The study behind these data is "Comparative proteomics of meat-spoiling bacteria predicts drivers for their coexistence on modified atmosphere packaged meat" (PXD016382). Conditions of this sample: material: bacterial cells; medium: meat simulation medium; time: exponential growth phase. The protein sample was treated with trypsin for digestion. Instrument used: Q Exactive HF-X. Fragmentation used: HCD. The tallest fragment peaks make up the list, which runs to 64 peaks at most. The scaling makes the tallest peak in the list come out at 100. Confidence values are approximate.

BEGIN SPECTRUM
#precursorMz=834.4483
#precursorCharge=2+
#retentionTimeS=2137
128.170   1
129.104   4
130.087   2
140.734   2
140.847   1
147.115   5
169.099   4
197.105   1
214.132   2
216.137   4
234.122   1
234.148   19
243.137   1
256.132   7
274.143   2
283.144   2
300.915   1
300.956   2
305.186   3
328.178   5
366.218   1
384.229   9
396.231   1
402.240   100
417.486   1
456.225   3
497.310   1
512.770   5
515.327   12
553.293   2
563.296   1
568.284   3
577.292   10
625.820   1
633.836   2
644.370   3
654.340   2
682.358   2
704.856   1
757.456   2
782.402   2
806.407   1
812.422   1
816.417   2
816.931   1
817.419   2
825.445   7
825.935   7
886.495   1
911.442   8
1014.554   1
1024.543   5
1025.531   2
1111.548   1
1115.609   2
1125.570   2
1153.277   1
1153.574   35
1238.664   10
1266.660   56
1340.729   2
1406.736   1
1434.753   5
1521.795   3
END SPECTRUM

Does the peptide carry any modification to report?
No, none.

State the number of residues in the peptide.
Residue count: 16.

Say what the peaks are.
129.104 y1-H2O; 130.087 y1-NH3; 147.115 y1; 169.099 internal PA; 197.105 b2-NH3; 214.132 b2; 216.137 y2-H2O; 234.148 y2; 243.137 internal EI; 256.132 internal PAS; 305.186 y3; 328.178 b3; 384.229 y4-H2O; 402.240 y4; 456.225 b9^2; 497.310 y5-H2O; 512.770 b10^2; 515.327 y5; 553.293 b5; 568.284 b11-H2O^2; 577.292 b11^2; 633.836 b12^2; 644.370 y6; 654.340 b6; 682.358 b13^2; 757.456 y7; 782.402 b8; 825.445 prec-H2O^2; 825.935 prec-NH3^2; 886.495 y8; 911.442 b9; 1014.554 y10; 1024.543 b10; 1115.609 y11; 1153.574 b11; 1238.664 a12; 1266.660 b12; 1340.729 y13; 1434.753 b14; 1521.795 b15

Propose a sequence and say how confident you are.
GRNPQTGAEIEIPASK, 99%

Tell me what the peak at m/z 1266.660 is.
What appears at m/z 1266.660 is b12, namely the first 12 residues (GRNPQTGAEIEI), charge 1+.

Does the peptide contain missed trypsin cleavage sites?
Missed cleavages: 1; C-terminal to R2.